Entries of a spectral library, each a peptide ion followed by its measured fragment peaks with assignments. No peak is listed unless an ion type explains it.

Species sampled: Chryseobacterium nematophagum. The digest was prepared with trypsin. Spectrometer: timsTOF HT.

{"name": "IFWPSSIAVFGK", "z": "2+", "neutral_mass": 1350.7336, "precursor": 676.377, "peakList": [
  {"MZ": 233.17, "rel": 3, "annotation": "a2"},
  {"MZ": 351.20, "rel": 6, "annotation": "y3"},
  {"MZ": 385.21, "rel": 2, "annotation": "int. PSSI"},
  {"MZ": 447.24, "rel": 3, "annotation": "b3"},
  {"MZ": 450.27, "rel": 7, "annotation": "y4"},
  {"MZ": 456.24, "rel": 4, "annotation": "int. PSSIA"},
  {"MZ": 521.31, "rel": 5, "annotation": "y5"},
  {"MZ": 537.78, "rel": 6, "annotation": "y10-17^2+"},
  {"MZ": 619.83, "rel": 2, "annotation": "y11^2+"},
  {"MZ": 634.39, "rel": 3, "annotation": "y6"},
  {"MZ": 721.43, "rel": 4, "annotation": "y7"},
  {"MZ": 791.44, "rel": 1, "annotation": "y8-17"},
  {"MZ": 808.45, "rel": 13, "annotation": "y8"},
  {"MZ": 887.49, "rel": 4, "annotation": "y9-18"},
  {"MZ": 905.51, "rel": 100, "annotation": "y9"},
  {"MZ": 1073.56, "rel": 1, "annotation": "y10-18"},
  {"MZ": 1091.59, "rel": 36, "annotation": "y10"},
  {"MZ": 1238.65, "rel": 3, "annotation": "y11"}
]}
Conf.: 0.99

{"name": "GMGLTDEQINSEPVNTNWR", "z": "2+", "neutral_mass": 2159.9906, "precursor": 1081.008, "peakList": [
  {"MZ": 475.24, "rel": 2, "annotation": "y3"},
  {"MZ": 575.25, "rel": 1, "annotation": "b6"},
  {"MZ": 576.29, "rel": 2, "annotation": "y4"},
  {"MZ": 686.28, "rel": 2, "annotation": "b7-18"},
  {"MZ": 690.33, "rel": 4, "annotation": "y5"},
  {"MZ": 704.29, "rel": 2, "annotation": "b7"},
  {"MZ": 832.35, "rel": 2, "annotation": "b8"},
  {"MZ": 886.45, "rel": 16, "annotation": "y7"},
  {"MZ": 945.44, "rel": 3, "annotation": "b9"},
  {"MZ": 1015.50, "rel": 3, "annotation": "y8"},
  {"MZ": 1059.48, "rel": 2, "annotation": "b10"},
  {"MZ": 1102.53, "rel": 3, "annotation": "y9"},
  {"MZ": 1216.57, "rel": 4, "annotation": "y10"},
  {"MZ": 1257.55, "rel": 1, "annotation": "b12-18"},
  {"MZ": 1275.56, "rel": 2, "annotation": "b12"},
  {"MZ": 1329.66, "rel": 2, "annotation": "y11"},
  {"MZ": 1972.94, "rel": 3, "annotation": "y17"},
  {"MZ": 2161.00, "rel": 100, "annotation": "precursor"}
]}
Conf.: 0.99

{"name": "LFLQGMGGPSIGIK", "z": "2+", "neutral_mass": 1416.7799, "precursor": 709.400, "peakList": [
  {"MZ": 233.16, "rel": 5, "annotation": "a2"},
  {"MZ": 261.16, "rel": 9, "annotation": "b2"},
  {"MZ": 317.21, "rel": 4, "annotation": "y3"},
  {"MZ": 374.24, "rel": 10, "annotation": "b3"},
  {"MZ": 430.30, "rel": 4, "annotation": "y4"},
  {"MZ": 513.78, "rel": 5, "annotation": "y11-18^2+"},
  {"MZ": 514.27, "rel": 4, "annotation": "y11-17^2+"},
  {"MZ": 570.32, "rel": 5, "annotation": "y12-18^2+"},
  {"MZ": 570.81, "rel": 3, "annotation": "y12-17^2+"},
  {"MZ": 614.39, "rel": 12, "annotation": "y6"},
  {"MZ": 671.41, "rel": 18, "annotation": "y7"},
  {"MZ": 672.36, "rel": 5, "annotation": "b6-18"},
  {"MZ": 690.36, "rel": 3, "annotation": "b6"},
  {"MZ": 728.43, "rel": 48, "annotation": "y8"},
  {"MZ": 901.47, "rel": 5, "annotation": "b9"},
  {"MZ": 916.49, "rel": 100, "annotation": "y10"},
  {"MZ": 1027.53, "rel": 10, "annotation": "y11-17"},
  {"MZ": 1044.55, "rel": 42, "annotation": "y11"},
  {"MZ": 1140.61, "rel": 6, "annotation": "y12-17"},
  {"MZ": 1157.64, "rel": 34, "annotation": "y12"},
  {"MZ": 1286.68, "rel": 6, "annotation": "y13-18"},
  {"MZ": 1304.70, "rel": 5, "annotation": "y13"}
]}
Conf.: 0.99

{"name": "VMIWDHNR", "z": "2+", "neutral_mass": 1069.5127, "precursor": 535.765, "peakList": [
  {"MZ": 203.12, "rel": 3, "annotation": "a2"},
  {"MZ": 355.65, "rel": 3, "annotation": "y5-17^2+"},
  {"MZ": 364.17, "rel": 6, "annotation": "y5^2+"},
  {"MZ": 409.20, "rel": 5, "annotation": "y3-17"},
  {"MZ": 415.20, "rel": 3, "annotation": "int. IWD"},
  {"MZ": 420.71, "rel": 12, "annotation": "y6^2+"},
  {"MZ": 426.22, "rel": 16, "annotation": "y3"},
  {"MZ": 439.17, "rel": 5, "annotation": "int. WDH"},
  {"MZ": 524.22, "rel": 8, "annotation": "y4-17"},
  {"MZ": 527.24, "rel": 3, "annotation": "precursor-17^2+"},
  {"MZ": 541.25, "rel": 37, "annotation": "y4"},
  {"MZ": 709.31, "rel": 7, "annotation": "y5-18"},
  {"MZ": 727.33, "rel": 100, "annotation": "y5"},
  {"MZ": 822.41, "rel": 3, "annotation": "y6-18"},
  {"MZ": 823.39, "rel": 11, "annotation": "y6-17"},
  {"MZ": 840.41, "rel": 94, "annotation": "y6"},
  {"MZ": 953.44, "rel": 3, "annotation": "y7-18"},
  {"MZ": 971.45, "rel": 43, "annotation": "y7"},
  {"MZ": 1070.52, "rel": 23, "annotation": "precursor"}
]}
Conf.: 0.99